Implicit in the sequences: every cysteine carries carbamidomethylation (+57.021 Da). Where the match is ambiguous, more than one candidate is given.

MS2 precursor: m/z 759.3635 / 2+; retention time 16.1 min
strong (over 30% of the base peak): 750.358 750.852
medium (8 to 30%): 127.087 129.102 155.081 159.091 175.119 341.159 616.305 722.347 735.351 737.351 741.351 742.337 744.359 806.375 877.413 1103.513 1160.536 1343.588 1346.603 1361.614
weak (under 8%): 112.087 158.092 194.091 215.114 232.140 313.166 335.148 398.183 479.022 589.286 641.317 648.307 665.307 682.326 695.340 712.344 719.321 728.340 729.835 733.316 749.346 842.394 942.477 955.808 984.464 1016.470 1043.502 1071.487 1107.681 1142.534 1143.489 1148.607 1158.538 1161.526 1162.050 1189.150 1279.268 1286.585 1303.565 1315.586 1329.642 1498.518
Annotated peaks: y1 at 175.119, y2 at 232.140, y7 at 648.307, y8 at 749.346, y9 at 806.375, y10 at 877.413, y13^2+ at 589.286, y14^2+ at 682.326, b2 at 155.081, b3 at 341.159, b4 at 398.183, b6 at 641.317, b7 at 712.344, b11 at 984.464, b12 at 1071.487, b13 at 1158.538, b14 at 1286.585, b15 at 1343.588, y1-NH3 at 158.092, y2-NH3 at 215.114, y12-NH3 at 1103.513, y13-NH3 at 1160.536, y14-NH3 at 1346.603, y15-NH3^2+ at 722.347, a2 at 127.087, a3 at 313.166, a12 at 1043.502, p-H2O^2+ at 750.358, p-NH3^2+ at 750.852, immonium R-NH3 at 112.087, immonium W at 159.091
Suggested sequence: GPWGSRAGTGGSSQGR
Conf.: almost certain, 99%
PTMs: none
Calculated monoisotopic mass: 1516.7131 Da
Matched intensity: 67%
Bond coverage: 12 of 15
Neutral mass: 1516.712 Da

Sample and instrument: The sample: run type: standard. Fragmentation method: HCD. Sample: chemically synthesised peptides.